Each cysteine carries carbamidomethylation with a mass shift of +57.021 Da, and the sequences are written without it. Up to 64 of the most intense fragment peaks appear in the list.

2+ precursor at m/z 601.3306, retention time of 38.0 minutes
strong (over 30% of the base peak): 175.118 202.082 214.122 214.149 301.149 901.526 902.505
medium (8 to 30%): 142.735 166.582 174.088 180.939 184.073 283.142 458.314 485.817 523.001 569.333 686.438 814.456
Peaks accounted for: 175.118 = y1 +R, 458.314 = y4 +VLA, 202.082 = b2 +NS, 301.149 = b3 +V, 569.333 = y5-H2O, 184.073 = b2-H2O, 283.142 = b3-H2O, 174.088 = a2
Best match: NSVSGAVEVLAR (90%)
Elemental formula: C50H88N16O18
Error: +0.3 ppm
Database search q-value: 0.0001
Measured neutral mass: 1200.647 Da
Residues the ladder does not order: N1-S2, S4-E8, V9-A11

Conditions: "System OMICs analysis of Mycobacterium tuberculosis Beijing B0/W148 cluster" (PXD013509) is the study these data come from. The material is from Mycobacterium tuberculosis. Proteogenomic and multi-omics characterisation of Mycobacterium tuberculosis strain RUS_B0, a representative of the Beijing B0/W148 cluster, compared with reference strain H37Rv. Label-free proteomics of cultured cells was combined with genome and RNA-seq data to find expression differences, correct gene start sites and identify new genes; the H37Rv proteome came from a separate dataset. The sample: material: cells; medium: Middlebrook 7H9 with OADC; extract: whole-cell lysate, in-gel trypsin digest. The peptides come from proteins digested with trypsin. Acquired on Q Exactive.